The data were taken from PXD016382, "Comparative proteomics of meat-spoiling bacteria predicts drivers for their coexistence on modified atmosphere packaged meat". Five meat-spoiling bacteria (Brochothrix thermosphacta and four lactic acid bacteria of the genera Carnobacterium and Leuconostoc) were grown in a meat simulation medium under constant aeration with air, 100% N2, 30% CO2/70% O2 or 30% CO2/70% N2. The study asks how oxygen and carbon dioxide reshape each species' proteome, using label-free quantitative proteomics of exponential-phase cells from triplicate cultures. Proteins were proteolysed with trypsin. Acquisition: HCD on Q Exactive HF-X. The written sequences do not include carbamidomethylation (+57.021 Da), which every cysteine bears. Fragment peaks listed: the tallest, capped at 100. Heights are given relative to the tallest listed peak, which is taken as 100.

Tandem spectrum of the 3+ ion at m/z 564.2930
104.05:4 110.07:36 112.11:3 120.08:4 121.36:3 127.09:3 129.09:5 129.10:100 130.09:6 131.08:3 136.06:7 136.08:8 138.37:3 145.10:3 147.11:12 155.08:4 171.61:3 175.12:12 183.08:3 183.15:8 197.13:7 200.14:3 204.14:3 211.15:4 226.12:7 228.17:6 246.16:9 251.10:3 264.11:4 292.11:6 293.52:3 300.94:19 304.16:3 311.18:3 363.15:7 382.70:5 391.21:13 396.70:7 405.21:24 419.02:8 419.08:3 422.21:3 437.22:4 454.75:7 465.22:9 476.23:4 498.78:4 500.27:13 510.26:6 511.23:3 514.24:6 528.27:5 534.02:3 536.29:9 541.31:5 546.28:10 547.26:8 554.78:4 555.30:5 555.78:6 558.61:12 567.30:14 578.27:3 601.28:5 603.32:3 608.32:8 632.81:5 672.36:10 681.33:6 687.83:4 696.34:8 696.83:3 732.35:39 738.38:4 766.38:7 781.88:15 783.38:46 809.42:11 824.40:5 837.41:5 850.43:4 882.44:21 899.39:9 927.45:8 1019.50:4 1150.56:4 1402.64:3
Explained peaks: 104.05 is immonium M | 110.07 is immonium H | 136.08 is immonium Y | 175.12 is y1 | 211.15 is b2-NH3 | 228.17 is b2 | 391.21 is y3-H2O | 396.70 is b7-NH3 2+ | 405.21 is b7 2+ | 454.75 is b8 2+ | 510.26 is y9 2+ | 541.31 is b5 | 558.61 is prec-NH3 3+ | 567.30 is y5 | 632.81 is b12-H2O 2+ | 672.36 is b6 | 687.83 is y12-H2O 2+ | 696.34 is y6 | 696.83 is y12 2+ | 732.35 is y13 2+ | 781.88 is y14 2+ | 783.38 is y7 | 809.42 is b7 | 882.44 is y8 | 1019.50 is y9 | 1150.56 is y10
Assignment: KVAQNMHVSEGTAYR
Match probability: 0.99
Chemical formula: C71H115N23O23S
Theoretical neutral mass: 1689.8257 Da
Precursor mass error: +18.6 ppm
Matched intensity: 43%
Cleavages seen: 10 of 14
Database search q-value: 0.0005
Source protein: CBS domain-containing protein (BTBSAS_10193, A0A1D2KCF5)
Residues: 25-39
Organism: Brochothrix thermosphacta
Measured neutral mass: 1689.857 Da
Stretches of unproven order: Q4-N5, G11-Y14